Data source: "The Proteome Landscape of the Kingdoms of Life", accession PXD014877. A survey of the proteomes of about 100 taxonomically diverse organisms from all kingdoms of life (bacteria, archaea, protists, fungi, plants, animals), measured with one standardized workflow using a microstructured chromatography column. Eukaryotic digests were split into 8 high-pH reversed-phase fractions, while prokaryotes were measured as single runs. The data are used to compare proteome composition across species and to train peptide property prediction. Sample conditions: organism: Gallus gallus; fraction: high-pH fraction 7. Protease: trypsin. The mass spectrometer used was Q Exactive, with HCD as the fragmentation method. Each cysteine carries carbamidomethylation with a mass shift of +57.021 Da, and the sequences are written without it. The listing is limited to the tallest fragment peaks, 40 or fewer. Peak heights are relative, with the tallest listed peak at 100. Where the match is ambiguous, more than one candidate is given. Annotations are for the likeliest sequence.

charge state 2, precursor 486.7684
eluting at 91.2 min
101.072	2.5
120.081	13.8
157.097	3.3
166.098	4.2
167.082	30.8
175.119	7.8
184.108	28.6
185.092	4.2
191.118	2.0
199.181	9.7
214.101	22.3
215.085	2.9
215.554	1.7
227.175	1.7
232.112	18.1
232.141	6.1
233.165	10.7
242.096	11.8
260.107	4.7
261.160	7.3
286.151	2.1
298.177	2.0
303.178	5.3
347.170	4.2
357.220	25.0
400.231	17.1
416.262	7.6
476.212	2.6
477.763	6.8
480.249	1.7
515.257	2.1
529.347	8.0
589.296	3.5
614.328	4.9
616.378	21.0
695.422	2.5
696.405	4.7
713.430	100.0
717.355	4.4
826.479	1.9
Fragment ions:
101.072,a1+
157.097,int. PS-CO
167.082,int. PS-H2O
175.119,y1+
185.092,int. PS
199.181,int. LL-CO
227.175,int. LL
232.112,a2+
242.096,b2-H2O+
260.107,b2+
286.151,y2-NH3+
298.177,int. PSL
303.178,y2+
357.220,y6++
416.262,y3+
477.763,parent-H2O++
529.347,y4+
616.378,y5+
695.422,y6-H2O+
696.405,y6-NH3+
713.430,y6+
Potential peptides:
* QMPSLLQR 99%
Modified residues: none
Precursor mass error: +0.0 ppm
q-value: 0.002
Taxon: Gallus gallus
Termini: one end was not made by the enzyme
Stretches of unproven order: Q1-M2